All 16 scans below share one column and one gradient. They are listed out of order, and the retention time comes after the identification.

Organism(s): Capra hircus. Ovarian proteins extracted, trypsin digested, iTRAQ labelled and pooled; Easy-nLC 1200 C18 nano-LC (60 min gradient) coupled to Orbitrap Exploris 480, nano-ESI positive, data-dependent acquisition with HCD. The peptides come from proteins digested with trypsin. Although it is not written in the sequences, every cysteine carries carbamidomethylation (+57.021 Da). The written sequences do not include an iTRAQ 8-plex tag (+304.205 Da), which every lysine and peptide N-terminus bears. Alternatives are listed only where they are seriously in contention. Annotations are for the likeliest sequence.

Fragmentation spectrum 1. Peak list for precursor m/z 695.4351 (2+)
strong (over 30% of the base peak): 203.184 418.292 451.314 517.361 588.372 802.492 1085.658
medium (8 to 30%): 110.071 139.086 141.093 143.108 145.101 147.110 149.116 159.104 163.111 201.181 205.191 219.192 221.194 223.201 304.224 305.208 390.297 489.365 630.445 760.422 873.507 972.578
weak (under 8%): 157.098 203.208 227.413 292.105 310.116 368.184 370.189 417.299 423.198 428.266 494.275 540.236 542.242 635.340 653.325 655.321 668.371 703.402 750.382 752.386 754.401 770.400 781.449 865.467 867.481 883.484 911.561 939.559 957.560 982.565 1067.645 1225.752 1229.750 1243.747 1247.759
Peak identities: y(1) +K (451.314) | y(2) +H (588.372) | y(3) +D (703.402) | y(4) +G (760.422) | y(5) +I (873.507) | y(6) +V (972.578) | b(1) +L (418.292) | b(2) +V (517.361) | b(3) +I (630.445) | b(5) +GD (802.492) | b(6) +H (939.559) | a(1) (390.297) | a(2) (489.365) | a(6) (911.561) | internal IGDH (423.198) | Imm-H (110.071)
Top candidate: LVIGDHK, secure, 99%
RT (min): 30.6

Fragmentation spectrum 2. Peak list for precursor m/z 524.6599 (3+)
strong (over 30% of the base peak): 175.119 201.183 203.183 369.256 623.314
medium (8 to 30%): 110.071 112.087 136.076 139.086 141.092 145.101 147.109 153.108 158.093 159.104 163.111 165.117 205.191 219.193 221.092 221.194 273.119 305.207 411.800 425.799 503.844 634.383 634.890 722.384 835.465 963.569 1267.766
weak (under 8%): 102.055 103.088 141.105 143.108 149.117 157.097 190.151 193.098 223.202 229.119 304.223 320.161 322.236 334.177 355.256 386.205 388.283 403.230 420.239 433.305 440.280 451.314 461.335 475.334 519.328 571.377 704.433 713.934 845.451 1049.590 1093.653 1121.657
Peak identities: y(1) +R (175.119) | y(3) +LD (403.230) | y(5) +GY (623.314) | y(6) +V (722.384) | y(7) +L (835.465) | b(1) 2+ +K (369.256) | b(2) 2+ +L (425.799) | b(3) 2+ +V (475.334) | b(4) 2+ +G (503.844) | y(1)-NH3 (158.093) | y(2)-NH3 (273.119) | y(3)-NH3 (386.205) | internal VG (157.097) | internal GY-CO (193.098) | internal GY (221.092) | internal LD (229.119) | internal VGY (320.161) | internal GYL (334.177) | Imm-R-NH3 (112.087) | Imm-Y (136.076)
Top candidate: KLVGYLDR, secure, 99%
RT (min): 38.1

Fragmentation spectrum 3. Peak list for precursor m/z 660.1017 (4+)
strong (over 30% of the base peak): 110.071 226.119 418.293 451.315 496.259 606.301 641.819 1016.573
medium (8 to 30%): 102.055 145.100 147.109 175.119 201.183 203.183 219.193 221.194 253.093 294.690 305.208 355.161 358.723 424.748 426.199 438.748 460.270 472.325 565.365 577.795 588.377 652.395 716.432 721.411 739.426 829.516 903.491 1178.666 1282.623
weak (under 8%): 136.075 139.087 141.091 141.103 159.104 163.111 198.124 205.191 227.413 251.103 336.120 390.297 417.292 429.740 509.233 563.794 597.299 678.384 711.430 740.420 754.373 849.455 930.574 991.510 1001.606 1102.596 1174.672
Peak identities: y(1) +K (451.315) | y(2) +H (588.377) | y(2) 2+ (294.690) | y(4) +GA (716.432) | y(4) 2+ (358.723) | y(5) +L (829.516) | y(6) +T (930.574) | y(7) +A (1001.606) | y(10) 2+ +PQE (678.384) | b(1) +L (418.293) | b(2) +F (565.365) | b(3) +S (652.395) | b(4) +S (739.426) | b(5) 2+ +H (438.748) | b(6) +D (991.510) | b(6) 2+ (496.259) | b(7) 2+ +Y (577.795) | b(8) 2+ +G (606.301) | b(9) +A (1282.623) | b(9) 2+ (641.819) | b(11) 2+ +PQ (754.373) | b(4)-H2O (721.411) | b(5)-H2O 2+ (429.740) | b(8)-H2O 2+ (597.299) | a(1) (390.297) | a(4) (711.430) | internal PQ-CO (198.124) | internal PQ (226.119) | internal HD (253.093) | internal DYG (336.120) | internal PQE (355.161) | internal APQE (426.199) | Imm-E (102.055) | Imm-H (110.071) | Imm-Y (136.075)
Top candidate: LFSSHDYGAPQEATLGAHK, secure, 99%
RT (min): 38.1

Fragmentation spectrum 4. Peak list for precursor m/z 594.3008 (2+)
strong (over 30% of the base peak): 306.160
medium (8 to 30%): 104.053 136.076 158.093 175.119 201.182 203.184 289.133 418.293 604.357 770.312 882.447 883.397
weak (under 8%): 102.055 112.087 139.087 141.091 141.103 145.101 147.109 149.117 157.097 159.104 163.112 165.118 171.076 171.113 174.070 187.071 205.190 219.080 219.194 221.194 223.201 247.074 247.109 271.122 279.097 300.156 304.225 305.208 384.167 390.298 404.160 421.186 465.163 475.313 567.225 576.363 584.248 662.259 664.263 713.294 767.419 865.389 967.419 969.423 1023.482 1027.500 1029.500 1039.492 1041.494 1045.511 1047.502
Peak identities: y(1) +R (175.119) | y(2) +M (306.160) | y(3) +D (421.186) | y(4) +Y (584.248) | y(5) +E (713.294) | y(6) +G (770.312) | b(1) +L (418.293) | b(2) +G (475.313) | b(3) +E (604.357) | b(4) +Y (767.419) | b(5) +D (882.447) | y(1)-NH3 (158.093) | y(2)-NH3 (289.133) | y(3)-NH3 (404.160) | y(4)-NH3 (567.225) | a(1) (390.298) | a(3) (576.363) | internal GE (187.071) | internal DM-CO (219.080) | internal DM (247.074) | internal YD (279.097) | internal GEYD (465.163) | Imm-E (102.055) | Imm-M (104.053) | Imm-R-NH3 (112.087) | Imm-Y (136.076)
Top candidate: LGEYDMR, secure, 99%
RT (min): 33.9

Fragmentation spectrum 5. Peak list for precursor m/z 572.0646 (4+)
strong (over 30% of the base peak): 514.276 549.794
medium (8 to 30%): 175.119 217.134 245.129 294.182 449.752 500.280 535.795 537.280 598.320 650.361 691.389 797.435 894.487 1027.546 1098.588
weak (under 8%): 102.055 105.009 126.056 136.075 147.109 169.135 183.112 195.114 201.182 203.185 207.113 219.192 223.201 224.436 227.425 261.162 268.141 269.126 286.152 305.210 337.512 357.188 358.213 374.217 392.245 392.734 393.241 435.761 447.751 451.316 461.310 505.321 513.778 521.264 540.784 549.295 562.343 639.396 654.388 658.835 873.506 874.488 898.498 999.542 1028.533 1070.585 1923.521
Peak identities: y(1) +R (175.119) | y(3) +AQ (374.217) | y(4) +Y (537.280) | y(5) +L (650.361) | y(6) +F (797.435) | y(7) +P (894.487) | y(7) 2+ (447.751) | b(1) +R (461.310) | b(4) 2+ +PPE (392.734) | b(5) +N (898.498) | b(5) 2+ (449.752) | b(6) +E (1027.546) | b(6) 2+ (514.276) | b(7) +A (1098.588) | b(7) 2+ (549.794) | b(8) 2+ +P (598.320) | y(2)-NH3 (286.152) | y(3)-NH3 (357.188) | b(7)-H2O 2+ (540.784) | a(7) (1070.585) | internal PP (195.114) | internal PF-CO (217.134) | internal PF (245.129) | internal FL (261.162) | internal PPV (294.182) | internal PFL (358.213) | Imm-E (102.055) | Imm-Y (136.075) | cleaved tag (305.210)
Top candidate: RPPENEAPPVPFLYAQR, secure, 99%
RT (min): 44.5

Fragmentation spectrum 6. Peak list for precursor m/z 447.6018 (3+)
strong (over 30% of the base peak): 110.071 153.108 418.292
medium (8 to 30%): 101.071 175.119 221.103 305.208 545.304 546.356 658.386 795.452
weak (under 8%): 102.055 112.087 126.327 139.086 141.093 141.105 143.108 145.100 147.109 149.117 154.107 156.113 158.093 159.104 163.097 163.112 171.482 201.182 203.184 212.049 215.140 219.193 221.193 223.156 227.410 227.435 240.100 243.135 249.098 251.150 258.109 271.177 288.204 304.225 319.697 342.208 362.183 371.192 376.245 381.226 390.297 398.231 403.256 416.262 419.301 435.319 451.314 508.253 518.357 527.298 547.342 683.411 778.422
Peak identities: y(1) +R (175.119) | y(2) +L (288.204) | y(3) +Q (416.262) | y(4) +E (545.304) | y(5) +L (658.386) | y(6) +H (795.452) | y(6) 2+ (398.231) | b(1) +L (418.292) | b(2) +Q (546.356) | b(3) +H (683.411) | b(3) 2+ (342.208) | b(6) 2+ +LEQ (527.298) | y(1)-NH3 (158.093) | y(2)-NH3 (271.177) | y(6)-NH3 (778.422) | a(1) (390.297) | a(2) (518.357) | internal LE-CO (215.140) | internal HL-CO (223.156) | internal EQ-H2O (240.100) | internal LE (243.135) | internal HL (251.150) | internal EQ (258.109) | internal LEQ (371.192) | internal QHLE (508.253) | Imm-Q (101.071) | Imm-E (102.055) | Imm-H (110.071) | Imm-R-NH3 (112.087)
Top candidate: LQHLEQLR, secure, 99%
RT (min): 35.0

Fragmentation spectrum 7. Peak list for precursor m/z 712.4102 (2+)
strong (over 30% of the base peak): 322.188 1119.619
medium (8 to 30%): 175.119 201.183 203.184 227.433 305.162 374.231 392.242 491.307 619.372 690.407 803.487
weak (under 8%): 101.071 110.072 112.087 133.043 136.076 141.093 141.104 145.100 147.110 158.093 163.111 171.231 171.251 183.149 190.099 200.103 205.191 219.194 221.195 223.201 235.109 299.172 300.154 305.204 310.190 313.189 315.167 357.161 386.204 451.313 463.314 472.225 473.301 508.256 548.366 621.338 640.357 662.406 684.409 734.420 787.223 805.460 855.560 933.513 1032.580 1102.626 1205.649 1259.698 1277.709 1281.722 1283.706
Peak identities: y(1) +R (175.119) | y(2) +F (322.188) | y(4) +AD (508.256) | y(5) +I (621.338) | y(6) +L (734.420) | y(7) +A (805.460) | y(8) +Q (933.513) | y(9) +V (1032.580) | b(1) +S (392.242) | b(2) +V (491.307) | b(3) +Q (619.372) | b(4) +A (690.407) | b(5) +L (803.487) | b(8) +IAD (1102.626) | y(1)-NH3 (158.093) | y(2)-NH3 (305.162) | b(2)-H2O (473.301) | a(2) (463.314) | internal QA (200.103) | internal VQA (299.172) | internal IAD (300.154) | internal QAL (313.189) | Imm-Q (101.071) | Imm-R-NH3 (112.087)
Top candidate: SVQALIADFR, secure, 99%
RT (min): 54.2

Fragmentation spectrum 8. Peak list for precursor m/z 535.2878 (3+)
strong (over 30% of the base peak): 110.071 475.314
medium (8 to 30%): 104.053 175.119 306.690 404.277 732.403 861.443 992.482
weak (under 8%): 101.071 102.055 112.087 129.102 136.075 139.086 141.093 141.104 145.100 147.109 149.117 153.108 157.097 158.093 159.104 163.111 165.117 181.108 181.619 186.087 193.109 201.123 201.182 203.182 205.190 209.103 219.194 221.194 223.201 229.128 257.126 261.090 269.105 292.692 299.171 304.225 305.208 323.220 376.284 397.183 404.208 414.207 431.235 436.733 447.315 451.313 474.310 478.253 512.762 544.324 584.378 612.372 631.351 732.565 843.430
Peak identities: y(1) +R (175.119) | y(4) +GQA (431.235) | y(5) +L (544.324) | y(6) +S (631.351) | y(7) +T (732.403) | y(8) +E (861.443) | y(9) +M (992.482) | b(1) +V (404.277) | b(2) +A (475.314) | b(3) +H (612.372) | b(3) 2+ (306.690) | b(5) 2+ +ME (436.733) | y(1)-NH3 (158.093) | y(2)-NH3 (229.128) | y(4)-NH3 (414.207) | y(8)-H2O (843.430) | b(6)-H2O 2+ (478.253) | a(1) (376.284) | a(2) (447.315) | a(3) (584.378) | internal AH-CO (181.108) | internal GQ (186.087) | internal SL (201.123) | internal AH (209.103) | internal GQA (257.126) | internal ME (261.090) | internal HM (269.105) | internal LGQ (299.171) | Imm-Q (101.071) | Imm-E (102.055) | Imm-M (104.053) | Imm-H (110.071) | Imm-R-NH3 (112.087)
Top candidate: VAHMETSLGQAR, secure, 99%
RT (min): 30.9

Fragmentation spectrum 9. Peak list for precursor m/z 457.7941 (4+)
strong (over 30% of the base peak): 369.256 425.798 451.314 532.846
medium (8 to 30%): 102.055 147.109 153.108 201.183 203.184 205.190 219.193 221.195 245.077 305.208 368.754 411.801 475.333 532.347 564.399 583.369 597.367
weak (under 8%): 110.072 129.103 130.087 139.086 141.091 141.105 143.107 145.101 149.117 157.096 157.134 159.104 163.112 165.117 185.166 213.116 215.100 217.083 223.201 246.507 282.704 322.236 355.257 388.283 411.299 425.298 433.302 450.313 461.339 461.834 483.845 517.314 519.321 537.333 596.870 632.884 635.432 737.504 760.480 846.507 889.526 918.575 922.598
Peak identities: y(1) +K (451.314) | y(2) +I (564.399) | y(2) 2+ (282.704) | y(3) +A (635.432) | b(1) +K (737.504) | b(1) 2+ (369.256) | b(2) 2+ +I (425.798) | b(3) 2+ +V (475.333) | b(4) 2+ +D (532.846) | b(5) 2+ +E (597.367) | b(6) 2+ +A (632.884) | y(1)-H2O (433.302) | internal VD (215.100) | internal DE (245.077) | Imm-E (102.055) | cleaved tag (305.208)
Top candidate: KIVDEAIK, secure, 99%
RT (min): 33.6

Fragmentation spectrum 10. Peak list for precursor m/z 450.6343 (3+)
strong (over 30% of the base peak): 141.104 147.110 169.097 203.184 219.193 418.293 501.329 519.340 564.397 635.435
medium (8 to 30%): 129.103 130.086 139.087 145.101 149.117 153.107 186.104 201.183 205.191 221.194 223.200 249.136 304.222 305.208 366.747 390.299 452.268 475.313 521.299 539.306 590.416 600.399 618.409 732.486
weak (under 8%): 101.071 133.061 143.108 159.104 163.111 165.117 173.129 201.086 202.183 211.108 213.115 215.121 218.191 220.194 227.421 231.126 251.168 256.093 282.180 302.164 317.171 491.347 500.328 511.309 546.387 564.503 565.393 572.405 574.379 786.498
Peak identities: y(2) +LK (564.397) | y(3) +A (635.435) | y(4) +P (732.486) | y(4) 2+ (366.747) | b(1) +L (418.293) | b(2) +T (519.340) | b(3) +V (618.409) | b(5) +PA (786.498) | y(2)-H2O (546.387) | b(2)-H2O (501.329) | b(3)-H2O (600.399) | a(1) (390.299) | a(2) (491.347) | a(3) (590.416) | internal PAL (282.180) | cleaved tag (305.208)
Top candidate: LTVPALK, probable, 95%
RT (min): 42.6

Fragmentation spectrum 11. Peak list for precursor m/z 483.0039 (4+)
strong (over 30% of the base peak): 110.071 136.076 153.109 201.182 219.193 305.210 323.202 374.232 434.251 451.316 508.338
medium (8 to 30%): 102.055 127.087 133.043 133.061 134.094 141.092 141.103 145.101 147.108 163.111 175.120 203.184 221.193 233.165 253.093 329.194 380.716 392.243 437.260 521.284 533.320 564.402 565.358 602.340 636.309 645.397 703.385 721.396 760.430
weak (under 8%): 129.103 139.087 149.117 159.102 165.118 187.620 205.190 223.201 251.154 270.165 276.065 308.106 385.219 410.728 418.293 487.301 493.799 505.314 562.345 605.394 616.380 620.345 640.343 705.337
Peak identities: y(1) +K (451.316) | y(2) +G (508.338) | y(3) +H (645.397) | y(3) 2+ (323.202) | y(4) +D (760.430) | y(4) 2+ (380.716) | y(5) 2+ +L (437.260) | y(6) 2+ +I (493.799) | b(1) +S (392.243) | b(2) +E (521.284) | b(3) +D (636.309) | Imm-E (102.055) | Imm-H (110.071) | Imm-C(cam) (133.043) | cleaved tag (305.210)
Top candidate: SEDCFILDHGK, secure, 99%
RT (min): 34.1

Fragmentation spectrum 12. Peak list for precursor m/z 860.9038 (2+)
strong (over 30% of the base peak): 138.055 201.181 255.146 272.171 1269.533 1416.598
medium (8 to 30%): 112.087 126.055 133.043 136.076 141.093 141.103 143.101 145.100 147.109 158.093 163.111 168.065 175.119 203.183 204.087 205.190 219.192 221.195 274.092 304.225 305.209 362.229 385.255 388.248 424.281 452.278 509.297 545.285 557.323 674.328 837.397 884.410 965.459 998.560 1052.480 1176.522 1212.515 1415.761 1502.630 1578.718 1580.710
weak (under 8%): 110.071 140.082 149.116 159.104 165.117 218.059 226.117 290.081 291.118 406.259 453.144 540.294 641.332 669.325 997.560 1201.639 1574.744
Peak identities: y(1) +R (175.119) | y(2) +P (272.171) | y(3) +L (385.255) | y(4) +C (545.285) | y(5) +E (674.328) | y(6) +Y (837.397) | y(7) +Q (965.459) | y(8) +S (1052.480) | y(9) +C (1212.515) | y(10) +G (1269.533) | b(1) +F (452.278) | b(2) +G (509.297) | b(3) +C (669.325) | b(5) +SQ (884.410) | b(7) +YE (1176.522) | y(1)-NH3 (158.093) | y(2)-NH3 (255.146) | a(1) (424.281) | a(3) (641.332) | internal YEC (453.144) | Imm-R-NH3 (112.087) | Imm-C(cam) (133.043) | Imm-Y (136.076)
Top candidate: FGCSQYECLPR, secure, 99%
RT (min): 38.4

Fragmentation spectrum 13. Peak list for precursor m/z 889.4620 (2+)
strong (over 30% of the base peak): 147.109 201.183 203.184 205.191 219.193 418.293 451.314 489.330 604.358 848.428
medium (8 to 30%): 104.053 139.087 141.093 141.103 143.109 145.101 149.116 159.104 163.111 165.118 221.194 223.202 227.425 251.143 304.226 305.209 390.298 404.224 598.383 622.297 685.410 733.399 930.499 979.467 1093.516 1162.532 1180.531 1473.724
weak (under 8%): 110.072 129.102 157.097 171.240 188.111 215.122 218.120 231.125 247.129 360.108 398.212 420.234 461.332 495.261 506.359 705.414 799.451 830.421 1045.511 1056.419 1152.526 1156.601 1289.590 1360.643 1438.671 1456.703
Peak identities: y(1) +K (451.314) | y(2) +F (598.383) | y(3) +S (685.410) | y(4) +N (799.451) | y(5) +M (930.499) | y(6) +D (1045.511) | y(8) +DE (1289.590) | y(9) +A (1360.643) | b(1) +L (418.293) | b(2) +A (489.330) | b(3) +D (604.358) | b(4) +E (733.399) | b(5) +D (848.428) | b(6) +M (979.467) | b(7) +N (1093.516) | b(8) +S (1180.531) | b(5)-H2O (830.421) | b(8)-H2O (1162.532) | a(1) (390.298) | a(2) (461.332) | Imm-M (104.053) | cleaved tag (305.209)
Top candidate: LADEDMNSFK, secure, 99%
RT (min): 39.1

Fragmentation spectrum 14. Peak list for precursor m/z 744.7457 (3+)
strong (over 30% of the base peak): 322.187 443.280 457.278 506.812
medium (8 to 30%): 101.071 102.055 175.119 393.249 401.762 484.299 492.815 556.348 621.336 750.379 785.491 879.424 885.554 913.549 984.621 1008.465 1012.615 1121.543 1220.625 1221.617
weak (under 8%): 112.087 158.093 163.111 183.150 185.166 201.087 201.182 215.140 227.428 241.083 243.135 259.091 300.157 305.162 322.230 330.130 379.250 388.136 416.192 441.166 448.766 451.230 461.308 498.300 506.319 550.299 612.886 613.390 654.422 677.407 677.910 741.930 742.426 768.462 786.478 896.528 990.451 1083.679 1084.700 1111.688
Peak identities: y(1) +R (175.119) | y(2) +F (322.187) | y(3) +E (451.230) | y(4) +V (550.299) | y(5) +A (621.336) | y(6) +E (750.379) | y(7) +E (879.424) | y(8) +E (1008.465) | y(9) +L (1121.543) | y(10) +V (1220.625) | b(1) +R (461.308) | b(4) +PIN (785.491) | b(4) 2+ (393.249) | b(5) +Q (913.549) | b(5) 2+ (457.278) | b(6) +V (1012.615) | b(6) 2+ (506.812) | b(7) +V (1111.688) | b(7) 2+ (556.348) | b(8) 2+ +L (612.886) | b(9) 2+ +E (677.407) | b(10) 2+ +E (741.930) | y(1)-NH3 (158.093) | y(2)-NH3 (305.162) | y(8)-H2O (990.451) | b(3)-NH3 (654.422) | b(4)-NH3 (768.462) | b(5)-NH3 (896.528) | b(5)-NH3 2+ (448.766) | b(6)-NH3 2+ (498.300) | a(5) (885.554) | a(6) (984.621) | internal EA (201.087) | internal LE-CO (215.140) | internal EE-H2O (241.083) | internal LE (243.135) | internal EE (259.091) | internal EAV (300.157) | internal EEA (330.130) | internal EEE (388.136) | Imm-Q (101.071) | Imm-E (102.055) | Imm-R-NH3 (112.087) | b(9) 2+ iso1 (677.910) | b(10) 2+ iso1 (742.426)
Top candidate: RPINQVVLEEEAVEFR, secure, 99%
RT (min): 45.9

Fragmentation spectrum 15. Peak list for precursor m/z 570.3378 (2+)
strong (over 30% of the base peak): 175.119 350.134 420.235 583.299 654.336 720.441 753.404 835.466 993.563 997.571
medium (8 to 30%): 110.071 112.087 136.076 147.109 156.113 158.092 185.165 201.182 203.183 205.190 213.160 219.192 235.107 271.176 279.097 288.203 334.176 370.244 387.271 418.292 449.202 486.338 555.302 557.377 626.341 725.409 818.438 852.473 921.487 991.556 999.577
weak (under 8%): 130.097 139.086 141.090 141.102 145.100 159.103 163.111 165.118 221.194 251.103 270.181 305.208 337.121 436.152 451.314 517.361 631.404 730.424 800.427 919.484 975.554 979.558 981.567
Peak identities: y(1) +R (175.119) | y(2) +L (288.203) | y(3) +V (387.271) | y(4) +V (486.338) | y(5) +A (557.377) | y(6) +Y (720.441) | b(1) +D (420.235) | b(2) +Y (583.299) | b(3) +A (654.336) | b(4) +V (753.404) | b(5) +V (852.473) | y(1)-NH3 (158.092) | y(2)-NH3 (271.176) | y(3)-NH3 (370.244) | a(2) (555.302) | a(3) (626.341) | a(4) (725.409) | internal VL-CO (185.165) | internal VL (213.160) | internal YA (235.107) | internal AVV (270.181) | internal YAV (334.176) | Imm-R-NH3 (112.087) | Imm-Y (136.076)
Top candidate: DYAVVLR, secure, 99%
RT (min): 37.6

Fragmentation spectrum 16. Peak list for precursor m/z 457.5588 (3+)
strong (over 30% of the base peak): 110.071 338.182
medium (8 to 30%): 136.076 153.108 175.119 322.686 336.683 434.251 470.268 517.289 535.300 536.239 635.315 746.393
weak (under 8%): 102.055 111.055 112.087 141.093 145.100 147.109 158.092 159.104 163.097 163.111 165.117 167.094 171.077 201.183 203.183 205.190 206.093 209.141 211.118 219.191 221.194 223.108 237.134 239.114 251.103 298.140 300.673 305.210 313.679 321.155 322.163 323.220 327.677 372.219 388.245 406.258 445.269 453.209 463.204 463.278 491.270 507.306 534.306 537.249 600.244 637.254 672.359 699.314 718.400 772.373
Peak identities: y(1) +R (175.119) | y(2) +Y (338.182) | y(3) +D (453.209) | y(4) +M[+15.9949] (600.244) | y(5) +V (699.314) | b(1) +E (434.251) | b(2) +T (535.300) | b(3) +H (672.359) | b(3) 2+ (336.683) | y(1)-NH3 (158.092) | y(2)-NH3 (321.155) | y(5)-CH4SO (635.315) | y(6)-CH4SO (772.373) | b(2)-H2O (517.289) | b(3)-H2O 2+ (327.677) | a(1) (406.258) | a(2) (507.306) | internal HV-CO (209.141) | internal TH-CO (211.118) | internal HV (237.134) | internal TH (239.114) | Imm-E (102.055) | Imm-H (110.071) | Imm-R-NH3 (112.087) | Imm-Y (136.076) | cleaved tag (305.210)
Top candidate: ETHVM[+15.9949]DYR, secure, 99%
RT (min): 20.2